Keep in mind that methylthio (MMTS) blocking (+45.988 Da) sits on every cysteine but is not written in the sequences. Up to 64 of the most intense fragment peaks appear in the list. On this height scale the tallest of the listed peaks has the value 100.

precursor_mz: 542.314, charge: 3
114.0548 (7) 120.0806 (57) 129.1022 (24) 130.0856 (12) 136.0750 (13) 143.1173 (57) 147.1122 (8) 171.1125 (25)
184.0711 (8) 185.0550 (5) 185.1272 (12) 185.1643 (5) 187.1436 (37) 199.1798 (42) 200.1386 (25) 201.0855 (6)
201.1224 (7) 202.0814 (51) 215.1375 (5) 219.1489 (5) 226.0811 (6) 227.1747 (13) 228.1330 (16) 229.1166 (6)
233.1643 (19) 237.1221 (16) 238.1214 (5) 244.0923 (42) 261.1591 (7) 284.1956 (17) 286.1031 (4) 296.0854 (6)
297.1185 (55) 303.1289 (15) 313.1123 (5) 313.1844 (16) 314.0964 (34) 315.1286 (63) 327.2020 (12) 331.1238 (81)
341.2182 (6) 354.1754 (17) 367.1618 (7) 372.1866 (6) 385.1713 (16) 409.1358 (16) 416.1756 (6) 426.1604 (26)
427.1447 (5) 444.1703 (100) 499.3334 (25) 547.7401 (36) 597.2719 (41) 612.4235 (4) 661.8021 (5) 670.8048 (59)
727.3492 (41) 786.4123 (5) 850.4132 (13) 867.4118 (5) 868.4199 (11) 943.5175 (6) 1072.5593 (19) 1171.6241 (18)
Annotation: 129.1022 y1-H2O; 130.0856 y1-NH3; 147.1122 y1; 199.1798 a2; 227.1747 b2; 341.2182 b3; 499.3334 y4; 943.5175 y8; 1072.5593 y9; 1171.6241 y10
Suggested sequence: LINLVEDESLPVRK (good)
PTMs: none; Calculated mass: 1623.9196 Da; Backbone bonds with an ion: 7 of 13; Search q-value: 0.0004; Protein: Sister chromatid cohesion protein PDS5 (PDS5, Q04264); Species: Saccharomyces cerevisiae

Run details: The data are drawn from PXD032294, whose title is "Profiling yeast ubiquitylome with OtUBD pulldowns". Origin (species): Saccharomyces cerevisiae. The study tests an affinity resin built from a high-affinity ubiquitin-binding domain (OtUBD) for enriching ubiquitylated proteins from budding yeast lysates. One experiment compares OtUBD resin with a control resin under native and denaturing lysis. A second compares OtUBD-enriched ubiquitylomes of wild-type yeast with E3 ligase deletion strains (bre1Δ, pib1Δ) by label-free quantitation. Sample details: material: whole cell lysate, affinity pulldown eluate; medium: YPD; time: mid-exponential phase. Proteolysis: trypsin. Instrument = Q Exactive.